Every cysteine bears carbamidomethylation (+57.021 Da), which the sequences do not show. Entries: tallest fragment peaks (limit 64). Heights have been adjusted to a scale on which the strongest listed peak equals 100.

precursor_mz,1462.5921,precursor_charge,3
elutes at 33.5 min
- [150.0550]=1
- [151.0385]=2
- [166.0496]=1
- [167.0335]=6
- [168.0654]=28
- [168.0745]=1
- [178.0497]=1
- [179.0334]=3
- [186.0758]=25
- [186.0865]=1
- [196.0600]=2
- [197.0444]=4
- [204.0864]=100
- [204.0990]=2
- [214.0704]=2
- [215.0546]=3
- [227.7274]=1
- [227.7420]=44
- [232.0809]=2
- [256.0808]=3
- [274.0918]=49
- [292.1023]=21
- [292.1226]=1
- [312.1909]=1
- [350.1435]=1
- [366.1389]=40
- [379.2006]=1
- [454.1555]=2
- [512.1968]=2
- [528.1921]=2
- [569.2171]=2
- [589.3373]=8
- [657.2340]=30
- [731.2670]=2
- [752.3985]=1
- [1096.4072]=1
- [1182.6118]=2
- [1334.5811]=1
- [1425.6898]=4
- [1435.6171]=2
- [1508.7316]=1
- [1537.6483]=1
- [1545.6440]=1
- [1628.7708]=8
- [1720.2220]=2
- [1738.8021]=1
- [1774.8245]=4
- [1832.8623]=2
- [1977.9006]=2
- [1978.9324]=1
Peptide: N(+2960.07)ESLETYPLTMK - 90%
Mods: an N-glycan of composition HexNAc7Hex5Fuc1NeuAc2 on N1
Bond coverage: 4 of 11
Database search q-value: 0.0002
Explained peaks: {"168.0654": "oxonium HexNAc-2H2O", "186.0758": "oxonium HexNAc-H2O", "204.0864": "oxonium HexNAc", "274.0918": "oxonium NeuAc-H2O", "292.1023": "oxonium NeuAc", "312.1909": "internal PLT", "366.1389": "oxonium HexHexNAc", "379.2006": "y3", "512.1968": "oxonium HexHexNAcFuc", "528.1921": "oxonium Hex2HexNAc", "589.3373": "y5", "657.2340": "oxonium HexHexNAcNeuAc", "752.3985": "y6", "1182.6118": "y10", "1425.6898": "Y0", "1628.7708": "Y1", "1774.8245": "Y1+Fuc", "1977.9006": "Y2+Fuc"}

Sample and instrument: For digestion, trypsin was used. Fragmentation used: HCD.